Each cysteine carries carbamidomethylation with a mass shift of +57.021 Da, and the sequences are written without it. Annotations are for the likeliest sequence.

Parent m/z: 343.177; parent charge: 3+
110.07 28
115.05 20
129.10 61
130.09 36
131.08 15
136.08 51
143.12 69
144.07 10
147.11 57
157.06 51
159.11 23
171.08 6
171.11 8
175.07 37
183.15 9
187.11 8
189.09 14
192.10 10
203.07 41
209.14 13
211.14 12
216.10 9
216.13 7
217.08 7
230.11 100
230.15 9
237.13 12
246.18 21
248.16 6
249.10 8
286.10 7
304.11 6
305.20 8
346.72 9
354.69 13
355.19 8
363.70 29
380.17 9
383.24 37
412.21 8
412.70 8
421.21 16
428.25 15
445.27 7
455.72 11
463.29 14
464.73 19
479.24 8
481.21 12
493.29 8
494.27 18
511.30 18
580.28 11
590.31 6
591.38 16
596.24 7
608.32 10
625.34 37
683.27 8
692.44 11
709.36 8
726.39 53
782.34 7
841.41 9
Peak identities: {"y1+": 147.11, "y2+": 246.18, "y3+": 383.24, "y4+": 511.30, "y5+": 625.34, "y6+": 726.39, "y6++": 363.70, "y7+": 841.41, "y7++": 421.21, "y8++": 464.73, "b2+": 187.11, "b7+": 782.34, "y1-H2O+": 129.10, "y1-NH3+": 130.09, "y4-H2O+": 493.29, "y4-NH3+": 494.27, "y5-NH3+": 608.32, "y6-NH3+": 709.36, "y6-H2O++": 354.69, "y6-NH3++": 355.19, "y7-H2O++": 412.21, "y8-H2O++": 455.72, "a2+": 159.11, "SDT-H2O internal": 286.10, "SDT internal": 304.11, "NQH internal": 380.17, "NQHV internal": 479.24, "TNQH internal": 481.21, "imm. H": 110.07, "y7-H2O++ iso1": 412.70}
Leading candidate: VSDTNQHVK [0.99]
Modified residues: none
Chemical formula: C42H70N14O16
Explained intensity: 48%
Source protein: Serine/threonine-protein phosphatase 2A 65 kDa regulatory subunit A beta isoform (PPP2R1B, P30154)
Organism: Homo sapiens

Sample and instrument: Species: Homo sapiens. Sample details: strain: SUP-B15; material: cells; extract: HLA class I bound peptides (immunoprecipitation); method: Q Exactive. Tandem mass spectra were obtained by HCD.